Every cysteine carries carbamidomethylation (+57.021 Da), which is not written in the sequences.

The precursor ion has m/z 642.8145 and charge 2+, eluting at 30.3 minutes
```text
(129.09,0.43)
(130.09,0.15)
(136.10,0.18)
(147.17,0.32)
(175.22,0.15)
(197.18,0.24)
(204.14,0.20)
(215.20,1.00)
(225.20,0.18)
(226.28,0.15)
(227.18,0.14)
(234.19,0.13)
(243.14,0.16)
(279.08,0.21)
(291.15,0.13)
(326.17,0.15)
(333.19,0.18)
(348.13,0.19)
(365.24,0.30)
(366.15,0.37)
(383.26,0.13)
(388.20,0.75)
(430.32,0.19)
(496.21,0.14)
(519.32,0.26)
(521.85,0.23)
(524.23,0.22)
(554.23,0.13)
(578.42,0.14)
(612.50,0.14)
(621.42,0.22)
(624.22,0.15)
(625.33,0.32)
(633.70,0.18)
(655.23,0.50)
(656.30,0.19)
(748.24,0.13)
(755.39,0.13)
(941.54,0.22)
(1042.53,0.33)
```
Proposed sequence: EITGEVHMPSGK
Probability correct: 0.99
PTMs: none
Molecular formula: C54H89N15O19S
Calculated mass: 1283.6180 Da
Mass error: -2.8 ppm
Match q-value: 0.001
Peptide ends: one end was not made by the enzyme
Fragment matches:
y1 147.17
y2 204.14
y3 291.15
y4 388.20
y5 519.32
y6 656.30
y7 755.39
y9 941.54
y10 1042.53
y10^2 521.85
y11^2 578.42
b2 243.14
y1-H2O 129.09
b2-H2O 225.20
b3-H2O 326.17
b4-H2O 383.26
a2 215.20
prec-H2O^2 633.70

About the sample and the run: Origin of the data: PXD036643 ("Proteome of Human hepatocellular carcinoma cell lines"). In terms of species, the sample is from Homo sapiens. The sample: run type: fraction series; strain: HCCLM3; material: cultured cells; health: hepatocellular carcinoma; medium: DMEM with 10% fetal bovine serum; extract: whole-cell lysate tryptic peptides, high-pH reversed-phase fractionated; fraction: 2. Peptides were generated by digestion with trypsin. Peptides were fragmented with HCD and the spectra were recorded on Q Exactive HF. Fragments were measured at unit resolution, so match them within 0.5 m/z.